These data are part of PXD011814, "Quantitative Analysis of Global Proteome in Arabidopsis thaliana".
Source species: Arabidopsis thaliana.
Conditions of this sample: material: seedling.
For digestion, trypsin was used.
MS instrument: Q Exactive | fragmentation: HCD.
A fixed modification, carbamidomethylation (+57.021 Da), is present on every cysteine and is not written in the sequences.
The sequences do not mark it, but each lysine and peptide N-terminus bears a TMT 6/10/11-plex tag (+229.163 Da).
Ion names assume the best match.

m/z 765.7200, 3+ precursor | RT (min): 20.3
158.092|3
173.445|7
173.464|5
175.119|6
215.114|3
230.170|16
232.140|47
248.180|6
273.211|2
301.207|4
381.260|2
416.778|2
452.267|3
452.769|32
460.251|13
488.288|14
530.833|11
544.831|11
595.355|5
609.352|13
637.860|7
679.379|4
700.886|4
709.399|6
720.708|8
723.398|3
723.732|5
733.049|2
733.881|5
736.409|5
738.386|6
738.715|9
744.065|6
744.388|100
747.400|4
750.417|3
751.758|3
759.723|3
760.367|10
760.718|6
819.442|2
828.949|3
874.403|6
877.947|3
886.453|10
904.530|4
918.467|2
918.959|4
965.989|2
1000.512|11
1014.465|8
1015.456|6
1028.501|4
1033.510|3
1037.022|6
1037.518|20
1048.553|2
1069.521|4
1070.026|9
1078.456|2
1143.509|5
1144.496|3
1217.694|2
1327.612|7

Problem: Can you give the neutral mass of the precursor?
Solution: M = (m/z − 1.00728) × 3 = 2294.138 Da.

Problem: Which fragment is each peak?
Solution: 175.119 is y1 +R, 232.140 is y2 +G, 460.251 is y4 +LD, 874.403 is y8, 1078.456 is y10 +GM(+15.99), 301.207 is b1 +A, 904.530 is b4 +MKD, 452.769 is b4^2+, 488.288 is b5^2+ +A, 544.831 is b6^2+ +I, 1217.694 is b7 +E, 609.352 is b7^2+, 637.860 is b8^2+ +G, 158.092 is y1-NH3, 215.114 is y2-NH3, 1014.465 is y10-CH4SO, 1143.509 is y11-CH4SO, 965.989 is b14-H2O^2+, 273.211 is a1, 744.388 is prec-CH4SO^3+, 759.723 is prec-H2O^3+, 230.170 is intact tag

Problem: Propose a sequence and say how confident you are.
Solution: AMKDAIEGM(+15.99)NGQDLDGR [0.99]